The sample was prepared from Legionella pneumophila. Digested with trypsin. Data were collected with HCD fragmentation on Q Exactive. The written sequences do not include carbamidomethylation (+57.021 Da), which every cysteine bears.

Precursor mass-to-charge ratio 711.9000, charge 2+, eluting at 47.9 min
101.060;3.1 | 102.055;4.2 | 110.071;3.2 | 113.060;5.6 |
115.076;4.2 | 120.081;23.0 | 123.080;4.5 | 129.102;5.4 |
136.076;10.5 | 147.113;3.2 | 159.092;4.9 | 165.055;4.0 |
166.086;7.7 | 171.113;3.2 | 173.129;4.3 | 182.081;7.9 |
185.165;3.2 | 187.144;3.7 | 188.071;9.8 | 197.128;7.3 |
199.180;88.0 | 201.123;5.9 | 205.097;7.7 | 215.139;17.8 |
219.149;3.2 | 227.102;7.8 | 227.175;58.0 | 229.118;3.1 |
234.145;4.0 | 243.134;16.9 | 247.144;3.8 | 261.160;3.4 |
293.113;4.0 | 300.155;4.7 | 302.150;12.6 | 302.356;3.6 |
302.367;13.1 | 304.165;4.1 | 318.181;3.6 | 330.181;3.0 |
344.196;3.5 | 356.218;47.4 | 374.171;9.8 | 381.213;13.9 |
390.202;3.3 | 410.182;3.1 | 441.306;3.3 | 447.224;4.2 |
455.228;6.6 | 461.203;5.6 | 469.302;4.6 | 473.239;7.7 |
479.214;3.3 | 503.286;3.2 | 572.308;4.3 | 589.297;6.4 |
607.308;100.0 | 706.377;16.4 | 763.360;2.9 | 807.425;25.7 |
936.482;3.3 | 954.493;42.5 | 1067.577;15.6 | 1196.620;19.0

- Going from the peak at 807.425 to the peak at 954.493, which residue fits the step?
  The residue mass of phenylalanine (F) is 147.068, which matches the gap of 147.068.

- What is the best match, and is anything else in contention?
  LIEIFTVPEFSK
Reliability: confident
Lower-ranked matches: none in contention

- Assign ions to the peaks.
  147.113 y1; 234.145 y2; 381.213 y3; 607.308 y5; 706.377 y6; 807.425 y7; 954.493 y8; 1067.577 y9; 1196.620 y10; 227.175 b2; 356.218 b3; 469.302 b4; 129.102 y1-18; 589.297 y5-18; 936.482 y8-18; 199.180 a2; 441.306 a4; 173.129 internal-TV-28; 197.128 internal-VP; 201.123 internal-TV; 215.139 internal-IE-28; 227.102 internal-PE; 243.134 internal-IE; 261.160 internal-IF; 374.171 internal-PEF; 390.202 internal-EIF; 461.203 internal-PEFS; 473.239 internal-VPEF; 503.286 internal-IEIF; 102.055 E immonium; 120.081 F immonium

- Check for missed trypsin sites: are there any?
  None present.

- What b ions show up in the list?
  b2, b3 and b4.